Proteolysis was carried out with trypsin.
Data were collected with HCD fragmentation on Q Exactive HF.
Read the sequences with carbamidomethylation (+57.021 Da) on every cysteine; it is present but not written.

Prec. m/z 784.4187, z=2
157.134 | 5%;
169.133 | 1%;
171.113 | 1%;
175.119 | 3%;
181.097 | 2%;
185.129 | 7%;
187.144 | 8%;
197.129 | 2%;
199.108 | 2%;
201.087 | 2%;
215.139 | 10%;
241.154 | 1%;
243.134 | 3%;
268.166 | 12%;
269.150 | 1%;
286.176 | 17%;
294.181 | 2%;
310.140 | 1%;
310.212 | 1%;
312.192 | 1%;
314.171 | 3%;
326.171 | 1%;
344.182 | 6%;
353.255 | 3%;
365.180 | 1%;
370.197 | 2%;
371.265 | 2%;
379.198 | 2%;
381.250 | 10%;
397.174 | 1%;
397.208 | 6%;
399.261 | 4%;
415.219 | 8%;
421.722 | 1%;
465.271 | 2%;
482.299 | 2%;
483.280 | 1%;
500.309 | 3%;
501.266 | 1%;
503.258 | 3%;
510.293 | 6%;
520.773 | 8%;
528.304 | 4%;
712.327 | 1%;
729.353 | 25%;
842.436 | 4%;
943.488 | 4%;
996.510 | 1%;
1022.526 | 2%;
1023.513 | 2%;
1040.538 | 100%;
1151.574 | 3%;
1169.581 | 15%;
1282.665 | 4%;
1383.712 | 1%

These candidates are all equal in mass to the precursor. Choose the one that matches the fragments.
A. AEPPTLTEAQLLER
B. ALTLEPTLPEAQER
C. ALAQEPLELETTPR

Best fit: B
Totals of matched b and y ions: 3 for A, 15 for B and 3 for C.

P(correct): 99%
Annotated peaks: 157.13 = a2 | 171.11 = int. PT-CO | 175.12 = y1 | 181.10 = int. PT-H2O | 185.13 = b2 | 187.14 = int. LT-CO | 197.13 = int. LT-H2O | 199.11 = int. PT | 201.09 = int. EA | 215.14 = int. LT | 243.13 = int. LE | 268.17 = b3-H2O | 286.18 = b3 | 294.18 = int. PTL-H2O | 312.19 = int. PTL | 326.17 = int. TLE-H2O | 344.18 = int. TLE | 371.27 = a4 | 381.25 = b4-H2O | 399.26 = b4 | 421.72 = y7++ | 500.31 = a5 | 503.26 = y4 | 510.29 = b5-H2O | 520.77 = y9++ | 528.30 = b5 | 712.33 = y6-NH3 | 729.35 = y6 | 842.44 = y7 | 943.49 = y8 | 1022.53 = y9-H2O | 1023.51 = y9-NH3 | 1040.54 = y9 | 1151.57 = y10-H2O | 1169.58 = y10 | 1282.67 = y11 | 1383.71 = y12